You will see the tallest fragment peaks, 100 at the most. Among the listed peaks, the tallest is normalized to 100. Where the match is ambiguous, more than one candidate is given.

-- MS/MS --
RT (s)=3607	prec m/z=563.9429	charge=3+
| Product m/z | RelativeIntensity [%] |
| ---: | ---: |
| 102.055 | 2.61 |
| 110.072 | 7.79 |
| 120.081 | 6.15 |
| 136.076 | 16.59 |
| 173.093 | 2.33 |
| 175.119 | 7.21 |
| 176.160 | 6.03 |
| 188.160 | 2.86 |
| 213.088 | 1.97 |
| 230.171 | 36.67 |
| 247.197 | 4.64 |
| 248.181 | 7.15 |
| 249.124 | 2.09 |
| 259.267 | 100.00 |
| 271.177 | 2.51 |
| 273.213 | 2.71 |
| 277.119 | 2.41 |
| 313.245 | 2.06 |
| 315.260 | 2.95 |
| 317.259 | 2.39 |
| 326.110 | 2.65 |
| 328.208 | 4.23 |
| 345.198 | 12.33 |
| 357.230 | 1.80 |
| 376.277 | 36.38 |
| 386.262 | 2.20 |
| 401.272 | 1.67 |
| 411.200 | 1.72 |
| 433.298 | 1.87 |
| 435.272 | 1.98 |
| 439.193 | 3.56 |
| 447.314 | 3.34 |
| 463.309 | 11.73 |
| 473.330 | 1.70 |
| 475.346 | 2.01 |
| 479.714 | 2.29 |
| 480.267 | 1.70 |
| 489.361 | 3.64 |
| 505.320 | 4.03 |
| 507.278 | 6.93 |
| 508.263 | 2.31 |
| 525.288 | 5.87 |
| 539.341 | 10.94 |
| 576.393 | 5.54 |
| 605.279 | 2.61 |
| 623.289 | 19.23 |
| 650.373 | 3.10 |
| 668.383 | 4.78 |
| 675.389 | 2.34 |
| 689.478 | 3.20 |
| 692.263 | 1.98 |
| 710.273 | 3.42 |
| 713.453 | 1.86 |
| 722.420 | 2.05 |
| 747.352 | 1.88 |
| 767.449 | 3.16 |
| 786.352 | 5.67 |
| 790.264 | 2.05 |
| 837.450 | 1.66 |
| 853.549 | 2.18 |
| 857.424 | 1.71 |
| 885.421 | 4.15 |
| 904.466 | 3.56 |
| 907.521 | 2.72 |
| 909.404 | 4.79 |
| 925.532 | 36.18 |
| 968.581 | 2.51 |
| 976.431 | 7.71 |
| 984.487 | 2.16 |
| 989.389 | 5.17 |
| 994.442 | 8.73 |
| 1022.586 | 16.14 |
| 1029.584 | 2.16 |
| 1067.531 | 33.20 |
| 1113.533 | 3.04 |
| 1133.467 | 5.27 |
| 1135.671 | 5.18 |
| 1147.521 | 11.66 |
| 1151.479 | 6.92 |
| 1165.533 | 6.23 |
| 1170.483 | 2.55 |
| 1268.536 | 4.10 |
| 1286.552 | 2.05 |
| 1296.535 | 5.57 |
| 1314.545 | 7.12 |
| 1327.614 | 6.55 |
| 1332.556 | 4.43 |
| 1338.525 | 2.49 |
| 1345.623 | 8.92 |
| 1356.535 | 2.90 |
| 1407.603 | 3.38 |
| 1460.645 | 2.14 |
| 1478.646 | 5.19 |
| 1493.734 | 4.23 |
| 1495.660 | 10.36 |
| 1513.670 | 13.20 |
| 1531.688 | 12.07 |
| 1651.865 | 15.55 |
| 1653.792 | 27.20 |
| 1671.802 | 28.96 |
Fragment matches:
376.277 y1 +K(tmt)
539.341 y2 +Y
904.466 y5 +VVE(ca)
1067.531 y6 +Y
1345.623 y8 +YD
345.198 b1 +(tmt)-D
508.263 b2 +Y
623.289 b3 +D
786.352 b4 +Y
885.421 b5 +V
984.487 b6 +V
1151.479 b7 +E(ca)
1314.545 b8 +Y
1165.533 y7-NH3
1327.614 y8-H2O
605.279 b3-H2O
1133.467 b7-H2O
1296.535 b8-H2O
480.267 a2
857.424 a5
1286.552 a8
136.076 Imm-Y
230.171 whole tag
Best match: (tmt)-DYDYVVEYK(tmt), carrying a calcium ion in place of two protons (+37.947 Da) at an undetermined site, probability 90%
Protein's organism: Bacillus subtilis
Measured neutral mass: 1688.807 Da

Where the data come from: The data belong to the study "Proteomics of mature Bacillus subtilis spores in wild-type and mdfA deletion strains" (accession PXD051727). This one is from Bacillus subtilis PY79. The protease used was trypsin. Measured on Orbitrap Fusion.